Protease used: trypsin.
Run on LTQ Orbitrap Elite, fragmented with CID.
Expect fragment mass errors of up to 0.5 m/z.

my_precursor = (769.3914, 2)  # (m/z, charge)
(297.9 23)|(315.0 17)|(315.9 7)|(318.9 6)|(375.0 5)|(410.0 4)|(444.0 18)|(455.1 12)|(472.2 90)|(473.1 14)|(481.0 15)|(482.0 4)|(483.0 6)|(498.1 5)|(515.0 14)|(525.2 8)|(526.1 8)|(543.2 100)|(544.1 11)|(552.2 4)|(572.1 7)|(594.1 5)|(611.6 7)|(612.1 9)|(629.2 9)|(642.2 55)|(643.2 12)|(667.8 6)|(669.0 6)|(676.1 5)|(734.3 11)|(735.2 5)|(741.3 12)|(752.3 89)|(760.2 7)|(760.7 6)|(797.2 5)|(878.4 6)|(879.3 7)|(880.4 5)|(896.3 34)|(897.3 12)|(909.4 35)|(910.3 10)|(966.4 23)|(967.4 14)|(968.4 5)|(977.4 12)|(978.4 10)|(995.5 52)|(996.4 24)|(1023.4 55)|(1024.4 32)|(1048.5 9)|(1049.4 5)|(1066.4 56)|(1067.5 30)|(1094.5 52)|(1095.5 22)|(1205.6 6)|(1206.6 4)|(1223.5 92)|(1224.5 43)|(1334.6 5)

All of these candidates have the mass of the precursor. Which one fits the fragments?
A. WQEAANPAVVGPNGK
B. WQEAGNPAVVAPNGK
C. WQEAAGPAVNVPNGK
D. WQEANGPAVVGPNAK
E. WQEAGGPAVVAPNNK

Answer E: WQEAGGPAVVAPNNK. b and y ions matched to peaks: 14 for A, 11 for B, 12 for C, 12 for D and 22 for E.

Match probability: 99%
Peak labels: 297.9 is b2-NH3+ | 315.0 is b2+ | 375.0 is y3+ | 444.0 is b3+ | 455.1 is y4-NH3+ or y9++ | 472.2 is y4+ | 473.1 is y4+ iso1 | 498.1 is b4-NH3+ | 515.0 is b4+ | 525.2 is y5-H2O+ | 526.1 is y5-NH3+ | 543.2 is y5+ | 544.1 is y5+ iso1 | 572.1 is b5+ | 612.1 is b6-NH3+ | 629.2 is b6+ | 642.2 is y6+ | 643.2 is y6+ iso1 | 741.3 is y7+ | 760.2 is p-H2O++ | 797.2 is b8+ | 878.4 is b9-H2O+ | 879.3 is b9-NH3+ | 880.4 is b9-NH3+ iso1 | 896.3 is b9+ | 897.3 is b9+ iso1 | 909.4 is y9+ | 910.3 is y9+ iso1 | 966.4 is y10+ | 967.4 is y10+ iso1 | 977.4 is b10-H2O+ | 995.5 is b10+ | 996.4 is b10+ iso1 | 1023.4 is y11+ | 1024.4 is y11+ iso1 | 1048.5 is b11-H2O+ | 1066.4 is b11+ | 1067.5 is b11+ iso1 | 1094.5 is y12+ | 1095.5 is y12+ iso1 | 1205.6 is y13-H2O+ | 1223.5 is y13+ | 1224.5 is y13+ iso1 | 1334.6 is y14-NH3+